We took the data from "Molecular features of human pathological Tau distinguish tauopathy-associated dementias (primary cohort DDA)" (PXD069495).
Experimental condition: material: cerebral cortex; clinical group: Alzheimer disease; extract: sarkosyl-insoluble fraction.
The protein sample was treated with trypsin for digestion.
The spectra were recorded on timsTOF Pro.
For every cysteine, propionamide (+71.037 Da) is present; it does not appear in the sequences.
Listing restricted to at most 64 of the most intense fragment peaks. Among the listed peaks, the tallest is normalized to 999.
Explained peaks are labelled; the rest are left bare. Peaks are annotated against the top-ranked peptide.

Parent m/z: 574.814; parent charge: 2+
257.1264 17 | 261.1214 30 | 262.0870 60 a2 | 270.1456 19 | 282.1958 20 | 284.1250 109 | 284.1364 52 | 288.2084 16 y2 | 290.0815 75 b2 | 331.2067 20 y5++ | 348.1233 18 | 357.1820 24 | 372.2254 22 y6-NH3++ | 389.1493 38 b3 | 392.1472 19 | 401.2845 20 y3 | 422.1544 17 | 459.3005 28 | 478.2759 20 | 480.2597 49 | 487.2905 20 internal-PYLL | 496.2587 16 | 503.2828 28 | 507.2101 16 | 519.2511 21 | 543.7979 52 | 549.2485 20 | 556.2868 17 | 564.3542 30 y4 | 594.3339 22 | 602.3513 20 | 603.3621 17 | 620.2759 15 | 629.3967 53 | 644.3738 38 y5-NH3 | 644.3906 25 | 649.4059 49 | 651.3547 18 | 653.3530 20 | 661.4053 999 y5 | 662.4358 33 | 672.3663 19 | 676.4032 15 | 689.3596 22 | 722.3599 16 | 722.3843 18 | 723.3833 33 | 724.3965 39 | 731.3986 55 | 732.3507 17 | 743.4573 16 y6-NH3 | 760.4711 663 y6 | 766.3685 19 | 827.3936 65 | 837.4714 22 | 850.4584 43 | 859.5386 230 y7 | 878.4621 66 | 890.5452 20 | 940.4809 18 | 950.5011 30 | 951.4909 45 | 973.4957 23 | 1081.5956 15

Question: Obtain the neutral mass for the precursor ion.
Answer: 1147.613 Da, found by subtracting 1.00728 from the m/z and multiplying the difference by 2.

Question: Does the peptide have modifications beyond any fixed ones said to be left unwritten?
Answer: No modification to report.

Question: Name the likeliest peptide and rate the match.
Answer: DCVVPYLLR
Posterior probability: 99%